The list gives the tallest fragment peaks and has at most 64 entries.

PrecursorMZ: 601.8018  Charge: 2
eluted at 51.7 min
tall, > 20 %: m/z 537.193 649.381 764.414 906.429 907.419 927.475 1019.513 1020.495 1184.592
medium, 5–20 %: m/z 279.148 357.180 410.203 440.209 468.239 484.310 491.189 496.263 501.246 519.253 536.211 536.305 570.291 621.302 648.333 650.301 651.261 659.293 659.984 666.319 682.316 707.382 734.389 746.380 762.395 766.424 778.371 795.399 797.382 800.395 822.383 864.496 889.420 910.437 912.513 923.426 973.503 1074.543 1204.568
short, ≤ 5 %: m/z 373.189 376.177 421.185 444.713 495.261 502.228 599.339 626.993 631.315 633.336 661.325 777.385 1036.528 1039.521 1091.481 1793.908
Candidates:
- QFYDLKELF	very strong
Modified residues: none; Chemical formula: C59H83N11O16; Calculated monoisotopic mass: 1201.6019 Da; Precursor mass error: -10.7 ppm; Protein: Serine/threonine-protein phosphatase 4 catalytic subunit (PPP4C, P60510); Protein positions: 58-66; Species: Homo sapiens; Order not shown by the fragments: E7-F9
Labelled peaks: y4+ 536.305, y5+ +L 649.381, y6+ +D 764.414, y7+ +Y 927.475, y8+ +F 1074.543, b6+ 795.399, b3-H2O+ 421.185, b4-H2O+ 536.211, b4-NH3+ 537.193, b6-H2O+ 777.385, b6-NH3+ 778.371, b7-H2O+ 906.429, b7-NH3+ 907.419, b8-H2O+ 1019.513, b8-NH3+ 1020.495, internal LKEL 484.310

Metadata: Sample species: Homo sapiens. Pleural effusion cells lysed; HLA class I complexes immunoprecipitated with W6/32 on Protein A resin, eluted with 10% acetic acid, filtered through a 5 kDa cutoff; Evosep One Whisper 20 SPD, timsTOF Pro 2 DDA with iRT peptides. Experimental condition: material: pleural effusion cells; clinical group: epithelioid malignant pleural mesothelioma; extract: HLA class I peptides (W6/32 immunoprecipitation). No protease step here; the peptides were measured undigested. Instrument = Bruker Daltonics timsTOF series.